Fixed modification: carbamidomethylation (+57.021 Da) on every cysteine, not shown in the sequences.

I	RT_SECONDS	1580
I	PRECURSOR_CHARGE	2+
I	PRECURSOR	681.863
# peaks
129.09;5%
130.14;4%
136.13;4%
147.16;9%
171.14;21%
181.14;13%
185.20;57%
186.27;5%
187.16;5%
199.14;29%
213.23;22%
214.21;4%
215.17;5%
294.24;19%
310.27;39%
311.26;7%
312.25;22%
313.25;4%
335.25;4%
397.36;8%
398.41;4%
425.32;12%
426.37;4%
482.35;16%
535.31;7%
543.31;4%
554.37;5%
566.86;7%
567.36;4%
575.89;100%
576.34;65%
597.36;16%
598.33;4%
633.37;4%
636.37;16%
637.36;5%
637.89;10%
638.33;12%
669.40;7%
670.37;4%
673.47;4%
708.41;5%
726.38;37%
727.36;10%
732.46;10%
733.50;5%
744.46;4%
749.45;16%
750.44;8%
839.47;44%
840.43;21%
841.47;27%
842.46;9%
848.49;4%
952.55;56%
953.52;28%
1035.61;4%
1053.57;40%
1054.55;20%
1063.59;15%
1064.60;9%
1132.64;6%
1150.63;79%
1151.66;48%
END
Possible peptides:
* IVPTLIEDGDYK	0.99
PTMs: none | Theoretical neutral mass: 1361.7078 Da | Intensity explained: 62% | Backbone bonds with an ion: 9 of 11 | Protein match: 2-alkenal reductase (Nmar_0594, A9A361) | Taxon: Nitrosopumilus maritimus | Measured neutral mass: 1361.711 Da
Fragment assignments:
y10(2+) 575.89
y10 1150.63
a2 185.20
y8 952.55
y10 13C 1151.66
y7 839.47
y9 1053.57
y2 or b3 310.27
y6 726.38
y8 13C 953.52
b2 213.23
y7 13C 840.43
y9 13C 1054.55
y5 597.36
y4 482.35
y3 425.32
y6 13C 727.36
y1 147.16
y10-H2O(2+) 566.86
y10-H2O 1132.64
y6-H2O 708.41
y1-H2O 129.09
y3 13C 426.37
imm Y 136.13
y5 13C 598.33

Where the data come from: The sample derives from Nitrosopumilus maritimus SCM1. Sample conditions: strain: SCM1; material: whole cells; medium: trace metal clean medium with 1 mM ammonia. Protein cleavage by trypsin. For these measurements the instrument was Orbitrap Fusion. MS2 resolution: low (0.5 m/z tolerance).